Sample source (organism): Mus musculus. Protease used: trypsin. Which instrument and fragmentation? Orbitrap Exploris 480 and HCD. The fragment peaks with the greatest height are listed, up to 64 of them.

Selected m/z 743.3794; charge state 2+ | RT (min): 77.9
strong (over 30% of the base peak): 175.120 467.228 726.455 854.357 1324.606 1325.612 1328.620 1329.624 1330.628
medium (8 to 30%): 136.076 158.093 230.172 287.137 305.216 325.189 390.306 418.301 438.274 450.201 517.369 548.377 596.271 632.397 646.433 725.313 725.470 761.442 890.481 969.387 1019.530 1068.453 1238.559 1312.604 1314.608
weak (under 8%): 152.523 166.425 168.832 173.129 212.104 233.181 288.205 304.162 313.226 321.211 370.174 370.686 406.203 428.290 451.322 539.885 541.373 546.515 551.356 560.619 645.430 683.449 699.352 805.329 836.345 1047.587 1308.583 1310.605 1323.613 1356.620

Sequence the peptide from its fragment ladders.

The precursor m/z of 743.3794 at charge 2+ translates to a neutral mass of 1484.744 Da.

Reading from the C-terminal end, the y series starts at water plus a proton (19.018):
y1 175.120: +156.102 = R
y2 304.162: +129.042 = E
y3 467.228: +163.066 = Y
y4 596.271: +129.043 = E
y5 725.313: +129.042 = E
y6 854.357: +129.044 = E
y7 969.387: +115.030 = D
y8 1068.453: +99.066 = V
Spacing between the final y ion and MH+: 417.30 = L/I with the terminal +304.21

b series from the N-terminal end, starting value H+ (1.007):
b1 418.301: +417.294 = L/I with the terminal +304.21
b2 517.369: +99.068 = V
b3 632.397: +115.028 = D
b4 761.442: +129.045 = E
b5 890.481: +129.039 = E
b6 1019.530: +129.049 = E
How far from the last b ion to MH+ minus water? 448.21 = an open gap

Match = (+304.21)-IVDEEEYER, mass (calc.) = 1484.732 Da. Note that the steps do not separate L from I.

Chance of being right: 99%
Ions assigned:
| m/z | ion |
|---|---|
| 136.076 | Y immonium |
| 158.093 | y1-NH3 |
| 175.120 | y1 |
| 287.137 | y2-NH3 |
| 304.162 | y2 |
| 305.216 | whole tag |
| 390.306 | a1 |
| 418.301 | b1 |
| 450.201 | y3-NH3 |
| 467.228 | y3 |
| 517.369 | b2 |
| 596.271 | y4 |
| 632.397 | b3 |
| 725.313 | y5 |
| 761.442 | b4 |
| 836.345 | y6-H2O |
| 854.357 | y6 |
| 890.481 | b5 |
| 969.387 | y7 |
| 1019.530 | b6 |
| 1068.453 | y8 |